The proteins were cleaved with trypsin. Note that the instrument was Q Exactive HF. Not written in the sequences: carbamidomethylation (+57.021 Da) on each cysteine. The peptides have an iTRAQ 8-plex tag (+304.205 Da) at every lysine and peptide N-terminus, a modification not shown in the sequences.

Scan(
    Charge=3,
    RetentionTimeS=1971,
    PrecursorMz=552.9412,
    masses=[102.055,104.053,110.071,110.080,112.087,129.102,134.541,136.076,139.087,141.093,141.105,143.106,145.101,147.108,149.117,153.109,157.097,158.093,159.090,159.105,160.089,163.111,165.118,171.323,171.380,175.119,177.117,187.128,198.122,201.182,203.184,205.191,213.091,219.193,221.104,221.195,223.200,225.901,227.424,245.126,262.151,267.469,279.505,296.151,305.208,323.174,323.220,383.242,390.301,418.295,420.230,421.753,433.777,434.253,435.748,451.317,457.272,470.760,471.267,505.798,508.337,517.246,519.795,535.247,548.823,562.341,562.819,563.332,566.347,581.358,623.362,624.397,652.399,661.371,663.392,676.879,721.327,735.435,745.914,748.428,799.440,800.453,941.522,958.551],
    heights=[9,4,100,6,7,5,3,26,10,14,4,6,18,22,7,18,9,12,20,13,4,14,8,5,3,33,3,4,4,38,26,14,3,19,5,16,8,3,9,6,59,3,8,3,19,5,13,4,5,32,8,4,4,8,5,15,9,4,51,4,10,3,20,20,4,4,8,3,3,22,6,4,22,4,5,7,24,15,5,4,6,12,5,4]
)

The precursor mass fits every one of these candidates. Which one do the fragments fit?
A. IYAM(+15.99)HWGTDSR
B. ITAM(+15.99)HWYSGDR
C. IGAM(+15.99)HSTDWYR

A
Number of matched b and y ions: 8 for A, 2 for B and 2 for C.

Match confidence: near certain
Fragment annotation: 175.119 [y1+], 262.151 [y2+], 535.247 [y5+], 721.327 [y6+], 418.295 [b1+], 581.358 [b2+], 652.399 [b3+], 799.440 [b4+], 158.093 [y1-NH3+], 245.126 [y2-NH3+], 735.435 [b4-CH4SO+], 390.301 [a1+], 624.397 [a3+], 104.053 [imm(M)], 110.071 [imm(H)], 112.087 [imm(R-NH3)], 136.076 [imm(Y)], 159.090 [imm(W)]